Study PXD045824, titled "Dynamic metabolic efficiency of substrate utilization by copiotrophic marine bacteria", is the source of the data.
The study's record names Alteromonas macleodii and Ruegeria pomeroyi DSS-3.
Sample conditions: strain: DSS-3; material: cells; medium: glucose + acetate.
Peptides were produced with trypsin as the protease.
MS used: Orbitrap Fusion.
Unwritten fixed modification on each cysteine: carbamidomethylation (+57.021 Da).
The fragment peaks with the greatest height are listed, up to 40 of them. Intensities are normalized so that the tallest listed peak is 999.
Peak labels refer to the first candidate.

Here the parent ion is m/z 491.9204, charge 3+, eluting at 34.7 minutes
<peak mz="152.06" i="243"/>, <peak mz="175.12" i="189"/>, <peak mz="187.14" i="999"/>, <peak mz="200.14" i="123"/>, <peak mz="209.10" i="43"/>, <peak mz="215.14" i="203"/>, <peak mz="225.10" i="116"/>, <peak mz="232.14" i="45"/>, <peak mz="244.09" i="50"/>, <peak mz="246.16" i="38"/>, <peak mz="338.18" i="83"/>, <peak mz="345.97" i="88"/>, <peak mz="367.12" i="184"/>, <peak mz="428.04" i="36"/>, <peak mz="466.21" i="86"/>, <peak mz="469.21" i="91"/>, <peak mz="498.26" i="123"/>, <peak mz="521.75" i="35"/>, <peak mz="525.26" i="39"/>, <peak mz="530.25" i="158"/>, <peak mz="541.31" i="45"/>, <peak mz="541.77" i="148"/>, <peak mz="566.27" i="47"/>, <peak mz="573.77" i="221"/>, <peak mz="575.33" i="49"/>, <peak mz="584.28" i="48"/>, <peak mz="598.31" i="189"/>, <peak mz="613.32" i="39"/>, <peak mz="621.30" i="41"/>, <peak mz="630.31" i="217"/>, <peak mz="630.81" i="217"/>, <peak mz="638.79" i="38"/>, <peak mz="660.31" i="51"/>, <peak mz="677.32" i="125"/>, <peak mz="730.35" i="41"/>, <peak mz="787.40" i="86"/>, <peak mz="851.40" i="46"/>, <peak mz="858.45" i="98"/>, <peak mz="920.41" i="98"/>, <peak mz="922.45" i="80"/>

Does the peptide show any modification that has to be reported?
Yes. Present: oxidation on M7.

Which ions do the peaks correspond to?
y(5) 575.33, y(7) 851.40, y(8) 922.45, y(9)++ 530.25, y(10)++ 573.77, y(11)++ 630.31, b(2) 215.14, y(7)-CH4SO 787.40, y(8)-CH4SO 858.45, y(9)-CH4SO++ 498.26, y(9)-NH3++ 521.75, y(10)-CH4SO++ 541.77, y(11)-CH4SO++ 598.31, y(11)-H2O++ 621.30, a(2) 187.14, int(HA) 209.10, int(SH) 225.10, int(ISH) 338.18, y(11)++ iso1 630.81

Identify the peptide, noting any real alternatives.
TLISHAM[Oxidation]ESGQRK (confidence 0.99)

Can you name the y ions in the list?
y5, y7, y8, y9, y10 and y11.